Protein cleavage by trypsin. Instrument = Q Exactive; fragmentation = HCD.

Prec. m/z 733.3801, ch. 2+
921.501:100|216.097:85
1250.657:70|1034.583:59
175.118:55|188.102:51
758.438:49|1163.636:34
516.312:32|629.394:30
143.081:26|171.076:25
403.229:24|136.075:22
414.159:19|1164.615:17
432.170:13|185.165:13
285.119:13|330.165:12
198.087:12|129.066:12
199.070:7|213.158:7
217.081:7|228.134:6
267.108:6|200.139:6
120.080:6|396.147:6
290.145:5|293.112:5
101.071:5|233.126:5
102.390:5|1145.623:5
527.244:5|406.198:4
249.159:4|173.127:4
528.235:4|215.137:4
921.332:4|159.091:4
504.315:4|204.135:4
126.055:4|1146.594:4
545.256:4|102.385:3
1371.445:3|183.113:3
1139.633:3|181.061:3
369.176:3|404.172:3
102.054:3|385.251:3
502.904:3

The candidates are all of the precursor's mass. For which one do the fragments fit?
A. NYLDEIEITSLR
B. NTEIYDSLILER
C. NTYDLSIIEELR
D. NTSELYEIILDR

Option: D; peptide: NTSELYEIILDR. Ion matches (b and y): 1 for A, 3 for B, 3 for C and 13 for D.

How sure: 99%
What each peak is:
y1 175.118
y2 290.145
y3 403.229
y4 516.312
y5 629.394
y6 758.438
y7 921.501
y8 1034.583
y9 1163.636
y10 1250.657
b2 216.097
b4 432.170
b5 545.256
y9-H2O 1145.623
y9-NH3 1146.594
b2-H2O 198.087
b2-NH3 199.070
b3-H2O 285.119
b4-H2O 414.159
b5-H2O 527.244
a2 188.102
int(SE) 217.081
int(YE) 293.112
int(SEL) 330.165
int(ELY) 406.198
imm(E) 102.054
imm(Y) 136.075